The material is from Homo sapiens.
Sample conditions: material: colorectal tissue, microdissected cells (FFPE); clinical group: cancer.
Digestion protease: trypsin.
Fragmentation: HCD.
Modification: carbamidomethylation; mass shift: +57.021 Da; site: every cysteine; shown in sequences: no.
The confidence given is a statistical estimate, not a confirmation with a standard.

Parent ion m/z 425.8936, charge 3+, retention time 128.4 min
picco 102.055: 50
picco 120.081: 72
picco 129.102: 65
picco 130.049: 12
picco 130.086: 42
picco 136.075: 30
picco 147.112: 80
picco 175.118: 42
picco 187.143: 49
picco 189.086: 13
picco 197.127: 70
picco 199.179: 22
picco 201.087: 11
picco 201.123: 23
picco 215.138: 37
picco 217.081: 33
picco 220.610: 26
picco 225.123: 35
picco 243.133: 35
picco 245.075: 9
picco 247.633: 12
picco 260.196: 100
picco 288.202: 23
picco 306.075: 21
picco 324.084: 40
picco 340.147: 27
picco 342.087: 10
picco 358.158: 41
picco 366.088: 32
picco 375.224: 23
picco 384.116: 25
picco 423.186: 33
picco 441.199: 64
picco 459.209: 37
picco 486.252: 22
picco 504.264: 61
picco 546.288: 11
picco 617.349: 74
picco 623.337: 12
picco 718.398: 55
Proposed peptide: ELDTVTLEDIK
Estimated confidence: 0.99
Also possible: none
Mods: none | Cleavages seen: 9 of 10 | Source protein: 26S proteasome non-ATPase regulatory subunit 3 (PSMD3, O43242) | Residues: 66-76 | Species: Homo sapiens | Order not fixed by the main ion series: E1-L2
Assigned peaks: 147.112 is y1, 260.196 is y2, 375.224 is y3, 504.264 is y4, 617.349 is y5, 718.398 is y6, 243.133 is b2, 358.158 is b3, 459.209 is b4, 129.102 is y1-H2O, 130.086 is y1-NH3, 486.252 is y4-H2O, 225.123 is b2-H2O, 340.147 is b3-H2O, 441.199 is b4-H2O, 102.055 is a1, 215.138 is a2, 189.086 is int DT-CO, 201.123 is int TV, 217.081 is int DT, 245.075 is int ED